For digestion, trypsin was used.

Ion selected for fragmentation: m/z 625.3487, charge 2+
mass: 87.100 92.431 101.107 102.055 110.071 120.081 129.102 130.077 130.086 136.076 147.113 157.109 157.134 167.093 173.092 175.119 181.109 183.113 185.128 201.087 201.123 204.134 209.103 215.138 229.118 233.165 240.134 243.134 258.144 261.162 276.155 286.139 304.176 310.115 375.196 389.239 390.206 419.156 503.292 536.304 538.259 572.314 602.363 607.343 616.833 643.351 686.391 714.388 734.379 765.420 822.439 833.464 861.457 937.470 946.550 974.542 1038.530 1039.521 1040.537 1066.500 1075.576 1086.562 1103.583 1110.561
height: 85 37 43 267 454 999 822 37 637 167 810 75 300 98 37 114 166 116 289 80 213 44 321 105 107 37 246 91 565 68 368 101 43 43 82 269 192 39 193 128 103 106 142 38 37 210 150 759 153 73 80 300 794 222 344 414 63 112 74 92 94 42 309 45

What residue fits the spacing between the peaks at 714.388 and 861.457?
Between the peaks lies a gap of 147.069, matching phenylalanine (F), for which the residue mass is 147.068.

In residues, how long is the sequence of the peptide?
It has 11 residues.

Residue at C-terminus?
It is lysine (K).

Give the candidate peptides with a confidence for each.
RSLTNAAFLEK, probability 99%

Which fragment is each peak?
101.107 [imm. K] | 102.055 [imm. E] | 120.081 [imm. F] | 129.102 [y(1)-H2O] | 130.086 [y(1)-NH3] | 147.113 [y(1)] | 183.113 [internal-SL-H2O] | 201.123 [internal-SL] | 215.138 [internal-LT] | 233.165 [internal-FL-CO] | 243.134 [internal-LE] | 258.144 [y(2)-H2O] | 261.162 [internal-FL] | 276.155 [y(2)] | 304.176 [y(5)++] | 389.239 [y(3)] | 536.304 [y(4)] | 572.314 [b(5)] | 607.343 [y(5)] | 616.833 [precursor-NH3++] | 643.351 [b(6)] | 686.391 [a(7)] | 714.388 [b(7)] | 833.464 [a(8)] | 861.457 [b(8)] | 946.550 [a(9)] | 974.542 [b(9)] | 1075.576 [y(10)-H2O] | 1086.562 [b(10)-NH3] | 1103.583 [b(10)]

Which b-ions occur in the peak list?
b5, b6, b7, b8, b9 and b10.

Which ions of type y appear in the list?
y1, y2, y3, y4 and y5.

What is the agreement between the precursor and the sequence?
Theory gives m/z 625.3486; the error is then +0.2 ppm.

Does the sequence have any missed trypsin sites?
1 (after R1).